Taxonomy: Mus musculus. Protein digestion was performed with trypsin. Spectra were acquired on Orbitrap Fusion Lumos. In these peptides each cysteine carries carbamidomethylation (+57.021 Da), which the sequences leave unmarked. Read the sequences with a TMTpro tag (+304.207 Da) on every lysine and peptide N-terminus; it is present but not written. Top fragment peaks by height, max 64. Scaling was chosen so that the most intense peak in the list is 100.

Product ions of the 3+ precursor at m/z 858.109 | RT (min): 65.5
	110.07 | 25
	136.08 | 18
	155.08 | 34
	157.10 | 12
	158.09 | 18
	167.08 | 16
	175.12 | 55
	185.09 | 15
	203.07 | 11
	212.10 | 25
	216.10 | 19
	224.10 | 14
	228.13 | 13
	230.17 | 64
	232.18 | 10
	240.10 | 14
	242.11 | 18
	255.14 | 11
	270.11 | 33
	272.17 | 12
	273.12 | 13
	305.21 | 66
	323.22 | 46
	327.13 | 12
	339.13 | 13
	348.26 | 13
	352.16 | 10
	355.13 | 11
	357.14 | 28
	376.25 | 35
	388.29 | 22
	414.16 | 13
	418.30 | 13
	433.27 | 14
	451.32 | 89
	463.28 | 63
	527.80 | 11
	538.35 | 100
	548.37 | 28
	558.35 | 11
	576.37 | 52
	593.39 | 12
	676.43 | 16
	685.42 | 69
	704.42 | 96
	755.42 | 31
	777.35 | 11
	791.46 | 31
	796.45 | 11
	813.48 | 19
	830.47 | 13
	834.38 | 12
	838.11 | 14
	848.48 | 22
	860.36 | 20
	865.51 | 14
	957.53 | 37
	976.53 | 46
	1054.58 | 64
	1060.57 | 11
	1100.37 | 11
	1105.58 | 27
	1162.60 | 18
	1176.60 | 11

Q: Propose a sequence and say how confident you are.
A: ASLQSGQEGPGDSPGSQFSK
Confidence in the match: 0.99
Other contenders: -

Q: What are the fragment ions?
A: 451.32 [y1] | 538.35 [y2] | 685.42 [y3] | 813.48 [y4] | 957.53 [y6] | 1054.58 [y7] | 527.80 [y7++] | 376.25 [b1] | 463.28 [b2] | 576.37 [b3] | 704.42 [b4] | 791.46 [b5] | 848.48 [b6] | 976.53 [b7] | 1105.58 [b8] | 1162.60 [b9] | 796.45 [y4-NH3] | 558.35 [b3-H2O] | 830.47 [b6-H2O] | 348.26 [a1] | 548.37 [a3] | 676.43 [a4] | 155.08 [GP internal] | 157.10 [SP-CO internal] | 167.08 [SP-H2O internal] | 185.09 [SP internal] | 203.07 [DS internal] | 212.10 [GPG internal] | 216.10 [QS internal] | 224.10 [SPG-H2O internal] | 242.11 [SPG internal] | 270.11 [PGD internal] | 273.12 [QSG internal] | 327.13 [GPGD internal] | 357.14 [PGDS internal] | 305.21 [whole tag]

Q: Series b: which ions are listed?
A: b1, b2, b3, b4, b5, b6, b7, b8 and b9.